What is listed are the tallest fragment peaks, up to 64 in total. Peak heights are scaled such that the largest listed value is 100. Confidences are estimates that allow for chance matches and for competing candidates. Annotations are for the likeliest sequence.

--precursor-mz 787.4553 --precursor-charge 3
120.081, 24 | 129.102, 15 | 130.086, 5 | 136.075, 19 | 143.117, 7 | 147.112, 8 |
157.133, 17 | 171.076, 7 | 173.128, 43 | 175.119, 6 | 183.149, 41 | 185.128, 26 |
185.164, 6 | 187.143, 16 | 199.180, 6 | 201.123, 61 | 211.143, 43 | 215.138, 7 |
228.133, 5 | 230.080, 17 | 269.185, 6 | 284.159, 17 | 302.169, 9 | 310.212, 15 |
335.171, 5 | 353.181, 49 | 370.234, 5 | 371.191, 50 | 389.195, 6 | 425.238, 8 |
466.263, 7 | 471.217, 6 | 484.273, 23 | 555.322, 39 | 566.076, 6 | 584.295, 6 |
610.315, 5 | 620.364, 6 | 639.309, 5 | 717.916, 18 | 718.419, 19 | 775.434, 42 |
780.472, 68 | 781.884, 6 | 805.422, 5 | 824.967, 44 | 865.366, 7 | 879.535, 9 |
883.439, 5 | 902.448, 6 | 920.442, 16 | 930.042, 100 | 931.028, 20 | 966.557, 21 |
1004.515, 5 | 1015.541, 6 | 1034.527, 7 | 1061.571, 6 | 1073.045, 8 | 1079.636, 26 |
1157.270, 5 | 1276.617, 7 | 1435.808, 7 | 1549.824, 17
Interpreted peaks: {"y1": 175.12, "y5": 555.32, "y7": 780.47, "y8": 879.54, "y9": 966.56, "y10": 1079.64, "y14++": 717.92, "y15++": 775.43, "y16++": 824.97, "y18++": 930.04, "b2": 201.12, "b3": 302.17, "b4": 389.20, "b3-H2O": 284.16, "b4-H2O": 371.19, "b5-H2O": 484.27, "a2": 173.13, "internal LP-CO": 183.15, "internal IT-CO": 187.14, "internal LP": 211.14, "internal IT": 215.14, "internal PIV": 310.21, "internal PIVN[Deamidated]": 425.24, "internal PIVN[Deamidated]GQ": 610.32, "y14++ isotope": 718.42}
Putative peptide: SITSLPIVN[Deamidated]GQAVLSVPKPPVSR 0.65; alternatively SITSLPIVNGQ[Deamidated]AVLSVPKPPVSR 0.30
The doubt is over which residue is modified.
Protein: TPR repeat-containing protein DDB_G0287407 (DDB_G0287407, Q54KD0)
Residues: 1441-1463
Species: Dictyostelium discoideum

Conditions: Species in the dataset: Dictyostelium discoideum and Salmonella enterica subsp. enterica serovar Typhimurium str. 14028S. The digestion used trypsin. Spectra were acquired by HCD fragmentation; the instrument was Q Exactive.